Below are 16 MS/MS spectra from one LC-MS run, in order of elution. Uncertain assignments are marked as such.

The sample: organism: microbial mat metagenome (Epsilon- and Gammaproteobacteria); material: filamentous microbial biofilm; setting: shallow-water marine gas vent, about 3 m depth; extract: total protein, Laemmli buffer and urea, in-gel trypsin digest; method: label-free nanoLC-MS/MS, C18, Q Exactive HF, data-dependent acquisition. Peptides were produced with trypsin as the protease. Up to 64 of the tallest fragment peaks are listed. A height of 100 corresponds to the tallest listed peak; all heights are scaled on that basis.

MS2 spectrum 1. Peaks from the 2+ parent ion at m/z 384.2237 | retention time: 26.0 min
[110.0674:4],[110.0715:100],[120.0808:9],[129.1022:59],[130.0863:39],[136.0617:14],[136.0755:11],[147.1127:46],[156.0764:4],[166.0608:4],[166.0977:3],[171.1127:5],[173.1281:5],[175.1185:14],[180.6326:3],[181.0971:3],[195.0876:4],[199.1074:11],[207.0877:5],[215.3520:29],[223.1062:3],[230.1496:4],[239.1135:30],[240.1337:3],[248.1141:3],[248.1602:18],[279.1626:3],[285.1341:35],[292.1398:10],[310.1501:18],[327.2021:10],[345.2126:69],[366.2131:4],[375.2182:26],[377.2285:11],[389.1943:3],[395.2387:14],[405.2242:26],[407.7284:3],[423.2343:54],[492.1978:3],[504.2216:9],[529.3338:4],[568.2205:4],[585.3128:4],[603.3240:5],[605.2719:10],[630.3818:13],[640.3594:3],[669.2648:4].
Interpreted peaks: 147.11 -> y(1) +K; 248.16 -> y(2) +T; 345.21 -> y(3) +P; 529.33 -> y(5) +AI; 630.38 -> y(6) +T; 239.11 -> b(2) +HT; 310.15 -> b(3) +A; 423.23 -> b(4) +I; 129.10 -> y(1)-H2O; 130.09 -> y(1)-NH3; 230.15 -> y(2)-H2O; 327.20 -> y(3)-H2O; 292.14 -> b(3)-H2O; 405.22 -> b(4)-H2O; 603.32 -> b(6)-H2O; 395.24 -> a(4); 375.22 -> parent-H2O^2; 171.11 -> PT-CO internal; 181.10 -> PT-H2O internal; 199.11 -> PT internal; 110.07 -> imm H
ID: HTAIPTK
Est. probability: 99%
Bonds covered: 6 of 6 | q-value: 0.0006 | Precursor neutral mass: 766.433 Da | Order taken from the database: none

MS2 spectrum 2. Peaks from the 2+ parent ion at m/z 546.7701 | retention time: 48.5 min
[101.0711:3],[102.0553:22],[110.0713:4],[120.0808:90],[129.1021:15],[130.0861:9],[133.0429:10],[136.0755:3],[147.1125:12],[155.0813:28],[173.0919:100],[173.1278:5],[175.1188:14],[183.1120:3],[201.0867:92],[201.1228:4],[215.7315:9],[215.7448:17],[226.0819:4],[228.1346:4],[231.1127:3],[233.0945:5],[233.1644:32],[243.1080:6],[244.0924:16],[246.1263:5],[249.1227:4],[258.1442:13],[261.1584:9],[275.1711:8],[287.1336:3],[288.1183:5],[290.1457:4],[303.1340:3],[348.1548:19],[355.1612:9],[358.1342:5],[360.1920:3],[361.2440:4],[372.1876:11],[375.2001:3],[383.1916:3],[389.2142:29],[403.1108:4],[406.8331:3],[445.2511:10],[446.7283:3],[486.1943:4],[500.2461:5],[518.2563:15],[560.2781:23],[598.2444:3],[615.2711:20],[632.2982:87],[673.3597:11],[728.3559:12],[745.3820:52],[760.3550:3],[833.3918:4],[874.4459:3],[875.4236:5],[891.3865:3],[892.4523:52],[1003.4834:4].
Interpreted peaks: 147.11 -> y(1) +K; 275.17 -> y(2) +Q; 389.21 -> y(3) +N; 518.26 -> y(4) +E; 632.30 -> y(5) +N; 745.38 -> y(6) +L; 892.45 -> y(7) +F; 446.73 -> y(7)^2; 201.09 -> b(2) +AE; 348.15 -> b(3) +F; 129.10 -> y(1)-H2O; 130.09 -> y(1)-NH3; 258.14 -> y(2)-NH3; 372.19 -> y(3)-NH3; 500.25 -> y(4)-H2O; 615.27 -> y(5)-NH3; 728.36 -> y(6)-NH3; 874.45 -> y(7)-H2O; 875.42 -> y(7)-NH3; 1003.48 -> y(8)-H2O; 173.09 -> a(2); 226.08 -> NE-H2O internal; 228.13 -> LN internal; 233.16 -> FL-CO internal; 243.11 -> NQ internal; 244.09 -> NE internal; 261.16 -> FL internal; 358.13 -> NEN internal; 375.20 -> FLN internal; 486.19 -> NENQ internal; 101.07 -> imm Q; 102.06 -> imm E; 120.08 -> imm F
ID: AEFLNENQK
Est. probability: 99%
Bonds covered: 7 of 8 | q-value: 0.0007 | Precursor neutral mass: 1091.526 Da | Order taken from the database: A1-E2

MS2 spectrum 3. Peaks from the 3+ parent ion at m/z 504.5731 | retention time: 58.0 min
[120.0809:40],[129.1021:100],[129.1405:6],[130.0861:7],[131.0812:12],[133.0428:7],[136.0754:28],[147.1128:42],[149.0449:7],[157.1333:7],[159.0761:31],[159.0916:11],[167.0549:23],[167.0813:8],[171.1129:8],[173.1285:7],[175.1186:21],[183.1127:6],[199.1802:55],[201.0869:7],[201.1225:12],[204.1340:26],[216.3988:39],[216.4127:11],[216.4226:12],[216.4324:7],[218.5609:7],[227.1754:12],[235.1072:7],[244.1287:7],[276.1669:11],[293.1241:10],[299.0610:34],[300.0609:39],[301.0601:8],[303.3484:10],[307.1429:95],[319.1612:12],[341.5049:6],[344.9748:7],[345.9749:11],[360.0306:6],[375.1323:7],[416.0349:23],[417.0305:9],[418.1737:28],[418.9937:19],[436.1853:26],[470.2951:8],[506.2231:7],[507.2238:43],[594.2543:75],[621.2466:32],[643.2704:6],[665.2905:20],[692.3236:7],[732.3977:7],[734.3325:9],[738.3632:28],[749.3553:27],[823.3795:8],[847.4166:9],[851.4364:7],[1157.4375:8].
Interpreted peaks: 147.11 -> y(1) +K; 307.14 -> y(2) +C(+57.02); 436.19 -> y(3) +E; 507.22 -> y(4) +A; 594.25 -> y(5) +S; 665.29 -> y(6) +A; 1157.44 -> y(10); 643.27 -> y(11)^2 +K; 227.18 -> b(2) +LL; 470.30 -> b(4) +KD; 732.40 -> b(6) +FD; 847.42 -> b(7) +D; 129.10 -> y(1)-H2O; 130.09 -> y(1)-NH3; 418.17 -> y(3)-H2O; 199.18 -> a(2); 506.22 -> KDFD internal; 120.08 -> imm F; 133.04 -> imm C(cam)
ID: LLKDFDDASAEC(+57.02)K
Est. probability: 99%
Bonds covered: 10 of 12 | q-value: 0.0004 | Precursor neutral mass: 1510.697 Da | Order taken from the database: F5-D6

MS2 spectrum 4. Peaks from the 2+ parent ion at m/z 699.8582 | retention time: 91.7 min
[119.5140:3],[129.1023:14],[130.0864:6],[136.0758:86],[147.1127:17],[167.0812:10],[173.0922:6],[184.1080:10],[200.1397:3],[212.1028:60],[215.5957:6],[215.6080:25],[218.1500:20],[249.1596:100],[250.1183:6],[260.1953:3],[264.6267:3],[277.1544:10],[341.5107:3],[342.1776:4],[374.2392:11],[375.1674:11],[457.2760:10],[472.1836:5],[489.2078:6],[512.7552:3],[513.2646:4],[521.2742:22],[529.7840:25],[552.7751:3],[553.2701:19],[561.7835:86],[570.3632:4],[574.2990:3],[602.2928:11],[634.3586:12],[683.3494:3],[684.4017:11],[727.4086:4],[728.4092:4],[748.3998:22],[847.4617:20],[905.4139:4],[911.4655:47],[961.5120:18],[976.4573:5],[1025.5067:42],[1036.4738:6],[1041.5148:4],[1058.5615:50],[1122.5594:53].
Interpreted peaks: 147.11 -> y(1) +K; 218.15 -> y(2) +A; 374.24 -> y(4) +GV; 521.27 -> y(5) +M(+15.99); 634.36 -> y(6) +L; 748.40 -> y(7) +N; 911.47 -> y(8) +Y; 1025.51 -> y(9) +N; 1122.56 -> y(10) +P; 561.78 -> y(10)^2; 277.15 -> b(2) +YI; 129.10 -> y(1)-H2O; 130.09 -> y(1)-NH3; 200.14 -> y(2)-H2O; 457.28 -> y(5)-CH4SO; 570.36 -> y(6)-CH4SO; 684.40 -> y(7)-CH4SO; 847.46 -> y(8)-CH4SO; 961.51 -> y(9)-CH4SO; 1058.56 -> y(10)-CH4SO; 529.78 -> y(10)-CH4SO^2; 553.27 -> y(10)-NH3^2; 249.16 -> a(2); 184.11 -> PN-CO internal; 212.10 -> PN internal; 375.17 -> PNY internal; 489.21 -> PNYN internal; 602.29 -> PNYNL internal; 136.08 -> imm Y
ID: YIPNYNLM(+15.99)GVAK
Est. probability: 99%
Bonds covered: 9 of 11 | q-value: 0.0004 | Precursor neutral mass: 1397.702 Da | Order taken from the database: Y1-I2, G9-V10

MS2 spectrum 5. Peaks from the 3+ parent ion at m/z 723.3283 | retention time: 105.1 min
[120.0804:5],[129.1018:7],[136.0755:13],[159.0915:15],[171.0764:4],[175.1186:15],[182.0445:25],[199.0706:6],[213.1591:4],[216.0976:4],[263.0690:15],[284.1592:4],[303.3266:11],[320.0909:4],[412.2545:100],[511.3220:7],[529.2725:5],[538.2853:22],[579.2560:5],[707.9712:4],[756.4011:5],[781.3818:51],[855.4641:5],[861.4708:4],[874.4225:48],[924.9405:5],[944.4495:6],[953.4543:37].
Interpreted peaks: 175.12 -> y(1) +R; 529.27 -> y(4) +PQE; 538.29 -> y(8)^2; 781.38 -> y(12)^2; 874.42 -> y(13)^2 +W; 924.94 -> y(14)^2 +T; 953.45 -> y(15)^2 +G; 263.07 -> b(2) +DM(+15.99); 320.09 -> b(3) +G; 944.45 -> y(15)-H2O^2; 199.07 -> b(2)-CH4SO; 136.08 -> imm Y; 159.09 -> imm W
ID: DM(+15.99)GTWLEEDNIYRPQER
Est. probability: 90%
Bonds covered: 7 of 16 | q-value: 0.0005 | Precursor neutral mass: 2166.963 Da | Order taken from the database: D1-M2, L6-D9, N10-R13, P14-E16

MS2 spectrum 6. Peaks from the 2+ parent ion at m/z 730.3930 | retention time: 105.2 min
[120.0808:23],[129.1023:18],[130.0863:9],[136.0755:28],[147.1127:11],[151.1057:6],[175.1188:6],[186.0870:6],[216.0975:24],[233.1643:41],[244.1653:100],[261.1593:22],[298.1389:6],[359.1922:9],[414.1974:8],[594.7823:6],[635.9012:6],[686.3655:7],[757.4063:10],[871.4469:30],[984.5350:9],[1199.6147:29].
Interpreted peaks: 147.11 -> y(1) +K; 244.17 -> y(2) +P; 359.19 -> y(3) +D; 686.37 -> y(6) +EVV; 757.41 -> y(7) +A; 871.45 -> y(8) +N; 984.54 -> y(9) +I; 1199.61 -> y(11) +TN; 261.16 -> b(2) +IF; 129.10 -> y(1)-H2O; 130.09 -> y(1)-NH3; 233.16 -> a(2); 186.09 -> NA internal; 216.10 -> TN internal; 414.20 -> NAEV internal; 120.08 -> imm F
ID: IFTNINAEVVDPK
Est. probability: 99%
Bonds covered: 8 of 12 | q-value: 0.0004 | Precursor neutral mass: 1458.771 Da | Order taken from the database: I1-F2, T3-N4, E8-V10

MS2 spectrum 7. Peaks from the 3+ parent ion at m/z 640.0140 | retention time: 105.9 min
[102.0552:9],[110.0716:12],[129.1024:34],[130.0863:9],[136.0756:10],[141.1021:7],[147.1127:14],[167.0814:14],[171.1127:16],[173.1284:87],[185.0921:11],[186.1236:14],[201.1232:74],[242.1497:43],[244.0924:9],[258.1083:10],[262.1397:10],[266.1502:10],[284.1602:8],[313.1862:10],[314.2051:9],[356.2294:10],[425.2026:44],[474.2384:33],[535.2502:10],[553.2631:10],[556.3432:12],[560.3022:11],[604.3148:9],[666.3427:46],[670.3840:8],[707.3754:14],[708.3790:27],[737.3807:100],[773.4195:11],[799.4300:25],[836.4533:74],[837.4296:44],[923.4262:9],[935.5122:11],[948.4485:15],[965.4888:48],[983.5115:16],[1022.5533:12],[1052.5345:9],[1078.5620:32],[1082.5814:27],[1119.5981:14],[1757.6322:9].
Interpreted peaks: 147.11 -> y(1) +K; 262.14 -> y(2) +D; 425.20 -> y(3) +Y; 553.26 -> y(4) +Q; 666.34 -> y(5) +I; 737.38 -> y(6) +A; 836.45 -> y(7) +V; 935.51 -> y(8) +V; 1022.55 -> y(9) +S; 1119.60 -> y(10) +P; 560.30 -> y(10)^2; 186.12 -> b(2) +GK; 356.23 -> b(4) +GI; 556.34 -> b(6) +SI; 670.38 -> b(7) +N; 799.43 -> b(8) +E; 983.51 -> b(10) +PS; 1082.58 -> b(11) +V; 129.10 -> y(1)-H2O; 130.09 -> y(1)-NH3; 535.25 -> y(4)-H2O; 965.49 -> b(10)-H2O; 167.08 -> PS-H2O internal; 171.11 -> GI internal; 173.13 -> IS-CO internal; 185.09 -> PS internal; 201.12 -> IS internal; 242.15 -> IQ internal; 244.09 -> NE internal; 266.15 -> PSV-H2O internal; 284.16 -> PSV internal; 313.19 -> AIQ internal; 314.21 -> ISI internal; 102.06 -> imm E; 136.08 -> imm Y
ID: GKGISINEPSVVAIQYDK
Est. probability: 99%
Bonds covered: 14 of 17 | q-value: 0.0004 | Precursor neutral mass: 1917.020 Da | Order taken from the database: G1-K2, G3-I4, S5-I6

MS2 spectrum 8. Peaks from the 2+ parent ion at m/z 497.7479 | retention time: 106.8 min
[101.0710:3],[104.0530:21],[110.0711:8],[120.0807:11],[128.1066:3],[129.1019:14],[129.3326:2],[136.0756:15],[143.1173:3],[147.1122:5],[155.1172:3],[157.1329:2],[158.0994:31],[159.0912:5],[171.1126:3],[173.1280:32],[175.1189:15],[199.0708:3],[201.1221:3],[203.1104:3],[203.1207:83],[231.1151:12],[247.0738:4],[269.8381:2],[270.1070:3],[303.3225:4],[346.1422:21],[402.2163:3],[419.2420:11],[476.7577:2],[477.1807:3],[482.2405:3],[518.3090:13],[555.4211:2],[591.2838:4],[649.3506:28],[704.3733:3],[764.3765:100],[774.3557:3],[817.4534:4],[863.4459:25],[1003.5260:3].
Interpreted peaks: 175.12 -> y(1) +R; 419.24 -> y(3) +MI; 518.31 -> y(4) +V; 649.35 -> y(5) +M; 764.38 -> y(6) +D; 863.45 -> y(7) +V; 231.12 -> b(2) +MV; 346.14 -> b(3) +D; 477.18 -> b(4) +M; 402.22 -> y(3)-NH3; 203.12 -> a(2); 247.07 -> DM internal; 104.05 -> imm M
ID: MVDMVMIR
Est. probability: 99%
Bonds covered: 6 of 7 | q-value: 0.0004 | Precursor neutral mass: 993.481 Da | Order taken from the database: M6-I7

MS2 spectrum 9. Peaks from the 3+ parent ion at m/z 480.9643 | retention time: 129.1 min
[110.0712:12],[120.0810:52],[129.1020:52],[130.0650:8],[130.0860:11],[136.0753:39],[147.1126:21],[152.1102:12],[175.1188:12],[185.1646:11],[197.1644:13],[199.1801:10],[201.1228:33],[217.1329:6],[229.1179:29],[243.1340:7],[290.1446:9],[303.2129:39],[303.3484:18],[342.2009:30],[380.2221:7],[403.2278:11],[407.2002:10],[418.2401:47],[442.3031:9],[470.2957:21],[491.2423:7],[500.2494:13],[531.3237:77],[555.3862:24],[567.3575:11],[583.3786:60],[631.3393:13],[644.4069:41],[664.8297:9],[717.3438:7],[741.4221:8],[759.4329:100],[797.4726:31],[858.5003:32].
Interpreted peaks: 147.11 -> y(1) +K; 303.21 -> y(2) +R; 152.11 -> y(2)^2; 418.24 -> y(3) +D; 531.32 -> y(4) +I; 644.41 -> y(5) +L; 759.43 -> y(6) +D; 380.22 -> y(6)^2; 858.50 -> y(7) +V; 470.30 -> b(4); 583.38 -> b(5) +I; 797.47 -> b(7) +VD; 129.10 -> y(1)-H2O; 130.09 -> y(1)-NH3; 741.42 -> y(6)-H2O; 442.30 -> a(4); 555.39 -> a(5); 201.12 -> ID-CO internal; 229.12 -> ID internal; 342.20 -> IDL internal
ID: KIDLIVDLIDRK
Est. probability: 99%
Bonds covered: 8 of 11 | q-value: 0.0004 | Precursor neutral mass: 1439.871 Da | Order taken from the database: K1-L4

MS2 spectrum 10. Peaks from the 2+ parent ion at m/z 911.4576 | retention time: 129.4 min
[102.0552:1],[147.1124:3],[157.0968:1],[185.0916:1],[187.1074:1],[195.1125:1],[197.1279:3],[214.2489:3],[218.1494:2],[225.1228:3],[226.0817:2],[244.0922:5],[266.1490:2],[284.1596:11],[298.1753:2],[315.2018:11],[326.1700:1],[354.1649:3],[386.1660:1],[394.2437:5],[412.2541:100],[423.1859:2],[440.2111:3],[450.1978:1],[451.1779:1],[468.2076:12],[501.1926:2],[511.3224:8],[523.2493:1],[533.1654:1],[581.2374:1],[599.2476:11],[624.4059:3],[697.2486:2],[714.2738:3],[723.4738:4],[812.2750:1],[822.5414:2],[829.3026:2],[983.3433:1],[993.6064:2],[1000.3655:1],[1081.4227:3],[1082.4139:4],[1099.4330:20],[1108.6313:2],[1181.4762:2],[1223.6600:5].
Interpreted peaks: 147.11 -> y(1) +K; 218.15 -> y(2) +A; 315.20 -> y(3) +P; 412.25 -> y(4) +P; 511.32 -> y(5) +V; 624.41 -> y(6) +I; 225.12 -> b(2) +(-17.03)-QL; 298.18 -> y(3)-NH3; 394.24 -> y(4)-H2O; 1181.48 -> b(11)-NH3; 197.13 -> a(2); 195.11 -> PP internal; 266.15 -> PPA internal; 386.17 -> DGNV internal
ID: (-17.03)-QLDNMDDGNVIIVPPAK
Est. probability: 50%
Alternatives: (-17.03)-QLDNMDDGNIVIVPPAK (confidence 40%)
The order of two neighbouring residues is in doubt.
Precursor neutral mass: 1820.901 Da

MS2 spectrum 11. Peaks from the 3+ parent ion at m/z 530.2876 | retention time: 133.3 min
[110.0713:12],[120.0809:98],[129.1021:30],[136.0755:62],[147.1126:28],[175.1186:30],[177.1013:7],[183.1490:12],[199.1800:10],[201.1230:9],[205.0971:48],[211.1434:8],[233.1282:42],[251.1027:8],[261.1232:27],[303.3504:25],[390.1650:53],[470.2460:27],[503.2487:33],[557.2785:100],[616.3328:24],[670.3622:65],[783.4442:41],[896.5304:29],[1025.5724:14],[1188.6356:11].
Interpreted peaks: 175.12 -> y(1) +R; 470.25 -> y(4) +SAH; 557.28 -> y(5) +S; 670.36 -> y(6) +I; 783.44 -> y(7) +I; 896.53 -> y(8) +L; 1025.57 -> y(9) +E; 1188.64 -> y(10) +Y; 205.10 -> b(2) +FG; 177.10 -> a(2); 201.12 -> IS internal; 233.13 -> PY-CO internal; 261.12 -> PY internal; 390.17 -> PYE internal; 503.25 -> PYEL internal; 616.33 -> PYELI internal; 110.07 -> imm H; 120.08 -> imm F; 136.08 -> imm Y
ID: FGVPYELIISSAHR
Est. probability: 99%
Bonds covered: 9 of 13 | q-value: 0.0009 | Precursor neutral mass: 1587.841 Da | Order taken from the database: F1-G2, V3-P4, S11-H13

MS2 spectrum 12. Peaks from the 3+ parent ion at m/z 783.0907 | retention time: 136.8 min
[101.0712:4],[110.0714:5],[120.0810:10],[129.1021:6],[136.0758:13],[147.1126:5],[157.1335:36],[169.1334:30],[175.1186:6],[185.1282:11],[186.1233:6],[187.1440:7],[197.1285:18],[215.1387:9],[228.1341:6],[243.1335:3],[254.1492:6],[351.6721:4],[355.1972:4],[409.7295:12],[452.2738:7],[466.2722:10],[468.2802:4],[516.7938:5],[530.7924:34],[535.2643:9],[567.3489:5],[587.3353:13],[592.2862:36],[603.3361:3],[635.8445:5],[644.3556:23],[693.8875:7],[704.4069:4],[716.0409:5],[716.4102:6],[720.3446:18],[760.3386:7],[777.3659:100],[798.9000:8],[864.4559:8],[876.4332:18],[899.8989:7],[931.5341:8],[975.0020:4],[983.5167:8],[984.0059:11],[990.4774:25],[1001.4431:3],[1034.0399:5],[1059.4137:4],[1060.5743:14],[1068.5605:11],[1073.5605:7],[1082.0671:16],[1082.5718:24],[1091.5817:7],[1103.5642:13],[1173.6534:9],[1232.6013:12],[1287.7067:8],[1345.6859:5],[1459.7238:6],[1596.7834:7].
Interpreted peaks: 175.12 -> y(1) +R; 535.26 -> y(5); 592.29 -> y(6) +G; 720.34 -> y(7) +Q; 777.37 -> y(8) +G; 876.43 -> y(9) +V; 990.48 -> y(10) +N; 1103.56 -> y(11) +L; 1232.60 -> y(12) +E; 1345.69 -> y(13) +I; 1459.72 -> y(14) +N; 1596.78 -> y(15) +H; 798.90 -> y(15)^2; 984.01 -> y(19)^2; 1082.07 -> y(21)^2 +PV; 185.13 -> b(2) +AI; 351.67 -> y(7)-H2O^2; 760.34 -> y(8)-NH3; 975.00 -> y(19)-H2O^2; 1073.56 -> y(21)-NH3^2; 157.13 -> a(2); 169.13 -> PV-CO internal; 187.14 -> TL-CO internal; 197.13 -> PV internal; 215.14 -> TL internal; 228.13 -> NI internal; 243.13 -> IE internal; 254.15 -> PVG internal; 355.20 -> PVGT internal; 468.28 -> PVGTL internal; 567.35 -> PVGTLV internal; 101.07 -> imm Q; 110.07 -> imm H; 1082.57 -> y(21)^2 isotope
ID: AIPVGTLVHNIELNVGQGGTMAR
Est. probability: 99%
Bonds covered: 14 of 22 | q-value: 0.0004 | Precursor neutral mass: 2346.250 Da | Order taken from the database: A1-I2, P3-V4, G5-V8, G19-A22

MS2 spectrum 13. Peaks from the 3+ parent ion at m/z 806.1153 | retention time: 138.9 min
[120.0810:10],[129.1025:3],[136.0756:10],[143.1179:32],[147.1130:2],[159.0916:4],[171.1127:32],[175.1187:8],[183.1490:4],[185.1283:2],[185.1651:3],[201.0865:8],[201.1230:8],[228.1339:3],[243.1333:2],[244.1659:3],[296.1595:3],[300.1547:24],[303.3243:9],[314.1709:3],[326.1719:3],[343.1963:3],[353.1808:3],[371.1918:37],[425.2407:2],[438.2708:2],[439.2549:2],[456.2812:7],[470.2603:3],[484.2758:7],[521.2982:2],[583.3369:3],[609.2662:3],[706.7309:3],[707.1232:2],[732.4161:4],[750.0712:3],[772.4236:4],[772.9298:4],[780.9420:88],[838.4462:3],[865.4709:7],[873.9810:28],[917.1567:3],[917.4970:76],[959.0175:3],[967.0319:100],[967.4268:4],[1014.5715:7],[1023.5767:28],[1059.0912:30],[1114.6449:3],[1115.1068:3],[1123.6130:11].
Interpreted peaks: 175.12 -> y(1) +R; 1014.57 -> y(9); 732.42 -> y(13)^2; 780.94 -> y(14)^2 +P; 873.98 -> y(15)^2 +W; 917.50 -> y(16)^2 +S; 967.03 -> y(17)^2 +V; 1023.58 -> y(18)^2 +I; 1059.09 -> y(19)^2 +A; 1123.61 -> y(20)^2 +E; 171.11 -> b(2) +GL; 300.15 -> b(3) +E; 371.19 -> b(4) +A; 484.28 -> b(5) +I; 772.42 -> y(14)-NH3^2; 865.47 -> y(15)-NH3^2; 1115.11 -> y(20)-NH3^2; 353.18 -> b(4)-H2O; 838.45 -> b(8)-H2O; 143.12 -> a(2); 343.20 -> a(4); 456.28 -> a(5); 185.13 -> AI internal; 201.09 -> EA internal; 243.13 -> LE internal; 296.16 -> LEA-H2O internal; 314.17 -> LEA internal; 159.09 -> imm W; 772.93 -> y(14)-NH3^2 isotope
ID: GLEAIVSWPGHRVPC(+57.02)VLGVLTR
Est. probability: 90%
Bonds covered: 10 of 21 | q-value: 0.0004 | Precursor neutral mass: 2415.324 Da | Order taken from the database: G1-L2, G10-V13, P14-T21

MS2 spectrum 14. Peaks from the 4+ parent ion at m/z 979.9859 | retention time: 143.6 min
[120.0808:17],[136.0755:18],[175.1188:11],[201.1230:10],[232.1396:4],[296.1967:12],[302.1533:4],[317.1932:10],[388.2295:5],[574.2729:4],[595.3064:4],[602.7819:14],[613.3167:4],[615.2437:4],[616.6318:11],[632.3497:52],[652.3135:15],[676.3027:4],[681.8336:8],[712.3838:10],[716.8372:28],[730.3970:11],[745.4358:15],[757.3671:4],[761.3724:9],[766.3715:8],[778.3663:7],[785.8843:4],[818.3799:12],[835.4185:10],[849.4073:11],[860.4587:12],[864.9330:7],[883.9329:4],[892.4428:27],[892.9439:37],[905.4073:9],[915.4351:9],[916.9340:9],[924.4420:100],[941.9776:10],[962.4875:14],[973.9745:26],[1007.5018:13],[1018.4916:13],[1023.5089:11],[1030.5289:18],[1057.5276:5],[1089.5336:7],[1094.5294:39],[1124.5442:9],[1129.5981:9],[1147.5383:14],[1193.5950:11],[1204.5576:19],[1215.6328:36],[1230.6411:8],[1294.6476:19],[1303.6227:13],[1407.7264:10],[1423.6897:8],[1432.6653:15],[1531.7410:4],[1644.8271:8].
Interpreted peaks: 175.12 -> y(1) +R; 232.14 -> y(2) +G; 778.37 -> y(7); 849.41 -> y(8) +A; 962.49 -> y(9) +L; 1215.63 -> y(12) +PGV; 681.83 -> y(13)^2 +M(+15.99); 924.44 -> y(18)^2; 616.63 -> y(18)^3; 973.97 -> y(19)^2 +V; 1023.51 -> y(20)^2 +V; 1124.54 -> y(22)^2 +AM; 201.12 -> b(2) +VT; 730.40 -> b(7); 1423.69 -> b(14); 892.44 -> y(18)-CH4SO^2; 915.44 -> y(18)-H2O^2; 941.98 -> y(19)-CH4SO^2; 296.20 -> b(3)-H2O; 613.32 -> b(6)-H2O; 712.38 -> b(7)-H2O; 302.15 -> VAM internal; 120.08 -> imm F; 136.08 -> imm Y; 892.94 -> y(18)-CH4SO^2 isotope
ID: VTITDTVSGLESGYFVAMVVPTEGTM(+15.99)PGVLANSHHAGR
Est. probability: 90%
Bonds covered: 14 of 37 | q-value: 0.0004 | Precursor neutral mass: 3915.914 Da | Order taken from the database: V1-T2, I3-V7, S8-Y14, F15-V16, A17-M18, P21-T25, P27-V29, N32-A36

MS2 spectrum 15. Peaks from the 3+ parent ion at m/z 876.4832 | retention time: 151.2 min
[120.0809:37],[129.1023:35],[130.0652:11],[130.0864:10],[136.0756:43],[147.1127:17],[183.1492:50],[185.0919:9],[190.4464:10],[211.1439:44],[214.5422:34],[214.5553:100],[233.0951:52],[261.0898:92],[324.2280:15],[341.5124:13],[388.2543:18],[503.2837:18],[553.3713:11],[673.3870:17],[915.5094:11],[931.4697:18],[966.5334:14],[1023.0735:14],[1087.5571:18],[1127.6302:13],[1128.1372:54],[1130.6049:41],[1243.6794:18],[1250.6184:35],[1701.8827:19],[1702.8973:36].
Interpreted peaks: 147.11 -> y(1) +K; 388.25 -> y(4) +AGI; 503.28 -> y(5) +D; 673.39 -> y(7) +AV; 931.47 -> y(9) +EE; 1087.56 -> y(11) +GV; 1250.62 -> y(12) +Y; 1701.88 -> y(16); 915.51 -> y(17)^2 +K; 1127.63 -> y(21)^2; 261.09 -> b(2) +EM; 129.10 -> y(1)-H2O; 130.09 -> y(1)-NH3; 233.10 -> a(2); 183.15 -> LP-CO internal; 211.14 -> LP internal; 324.23 -> LPI internal; 553.37 -> PILTK internal; 136.08 -> imm Y; 1702.90 -> y(16) isotope
ID: EMLPILTKPLIQYGVEEAVDAGIK
Est. probability: 90%
Bonds covered: 11 of 23 | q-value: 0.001 | Precursor neutral mass: 2626.428 Da | Order taken from the database: E1-M2, P4-T7, P9-Q12, G14-V15, A18-V19, A21-I23

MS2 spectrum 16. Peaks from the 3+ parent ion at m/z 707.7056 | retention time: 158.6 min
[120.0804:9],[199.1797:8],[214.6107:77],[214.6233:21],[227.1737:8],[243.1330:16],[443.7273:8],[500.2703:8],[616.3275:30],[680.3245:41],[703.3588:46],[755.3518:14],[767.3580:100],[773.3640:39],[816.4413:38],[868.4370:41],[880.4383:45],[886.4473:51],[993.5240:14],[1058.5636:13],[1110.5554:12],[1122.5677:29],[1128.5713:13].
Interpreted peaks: 680.32 -> y(6); 767.36 -> y(7) +S; 880.44 -> y(8) +I; 993.52 -> y(9) +I; 1122.57 -> y(10) +E; 773.36 -> b(7); 886.45 -> b(8) +L; 1128.57 -> b(10) +IE; 616.33 -> y(6)-CH4SO; 703.36 -> y(7)-CH4SO; 816.44 -> y(8)-CH4SO; 1058.56 -> y(10)-CH4SO; 755.35 -> b(7)-H2O; 868.44 -> b(8)-H2O; 1110.56 -> b(10)-H2O; 199.18 -> LI-CO internal; 227.17 -> LI internal; 243.13 -> EL internal
ID: QEAITTELIEIISGM(+15.99)ESLK
Est. probability: 90%
Bonds covered: 7 of 18 | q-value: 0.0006 | Precursor neutral mass: 2120.095 Da | Order taken from the database: Q1-E7, G14-K19